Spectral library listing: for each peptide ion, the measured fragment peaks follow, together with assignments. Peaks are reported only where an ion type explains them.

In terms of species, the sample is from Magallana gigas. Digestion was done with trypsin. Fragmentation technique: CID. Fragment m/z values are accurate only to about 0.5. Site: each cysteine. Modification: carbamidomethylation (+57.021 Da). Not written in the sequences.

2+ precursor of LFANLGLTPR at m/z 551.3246
233.26 ... 29 "a(2)"
261.27 ... 30 "b(2)"
272.31 ... 20 "y(2)"
373.39 ... 46 "y(3)"
542.47 ... 100 "p-H2O(2+)"
543.40 ... 93 "y(5)"
656.54 ... 19 "y(6)"
712.42 ... 34 "b(7)-NH3"
729.52 ... 21 "b(7)"
841.55 ... 62 "y(8)"
Match confidence: secure

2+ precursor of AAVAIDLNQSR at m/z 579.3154
242.20 ... 27 "b(3)"
262.22 ... 15 "y(2)"
313.24 ... 29 "b(4)"
390.31 ... 12 "y(3)"
426.35 ... 33 "b(5)"
504.26 ... 35 "y(4)"
505.30 ... 10 "y(4)+i"
508.34 ... 38 "y(9)(2+)"
541.27 ... 22 "b(6)"
570.08 ... 73 "p-H2O(2+)"
617.35 ... 18 "y(5)"
654.41 ... 23 "b(7)"
732.41 ... 100 "y(6)"
733.40 ... 32 "y(6)+i"
768.35 ... 16 "b(8)"
769.30 ... 9 "b(8)+i"
845.51 ... 45 "y(7)"
846.48 ... 15 "y(7)+i"
896.51 ... 18 "b(9)"
916.49 ... 27 "y(8)"
Match confidence: secure